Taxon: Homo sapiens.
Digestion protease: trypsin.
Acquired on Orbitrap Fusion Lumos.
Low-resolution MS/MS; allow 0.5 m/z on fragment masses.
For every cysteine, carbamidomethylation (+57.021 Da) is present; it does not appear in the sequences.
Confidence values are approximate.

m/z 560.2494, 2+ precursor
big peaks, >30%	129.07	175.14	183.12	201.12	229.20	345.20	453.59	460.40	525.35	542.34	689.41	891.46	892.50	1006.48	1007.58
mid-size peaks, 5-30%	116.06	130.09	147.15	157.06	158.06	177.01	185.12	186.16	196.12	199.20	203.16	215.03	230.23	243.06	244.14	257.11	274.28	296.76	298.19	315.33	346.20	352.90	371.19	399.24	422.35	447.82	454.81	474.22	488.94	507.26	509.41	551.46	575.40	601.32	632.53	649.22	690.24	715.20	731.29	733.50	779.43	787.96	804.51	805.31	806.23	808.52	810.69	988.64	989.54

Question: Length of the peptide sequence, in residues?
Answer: Length: 10 residues.

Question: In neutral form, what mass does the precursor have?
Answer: 1118.484 Da. Working: subtract the proton mass 1.00728 from the m/z, then multiply by 2.

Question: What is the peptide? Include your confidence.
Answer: LDSDNDDAVR
Probability correct: 99%
Alternative assignments: none in contention

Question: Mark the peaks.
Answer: y8 (891.46); b2 (229.20); y1 (175.14); y6 (689.41); a2 (201.12); y9 (1006.48); y8+i (892.50); y3 or y6^2 (345.20); y4 (460.40); y5 (575.40); y7 (804.51); y6+i (690.24); parent-H2O^2 (551.46); b3-H2O (298.19); y2 (274.28); y7+i (805.31)

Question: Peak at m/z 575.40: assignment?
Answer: At m/z 575.40: y5, corresponding to the last 5 residues (DDAVR), charge 1+.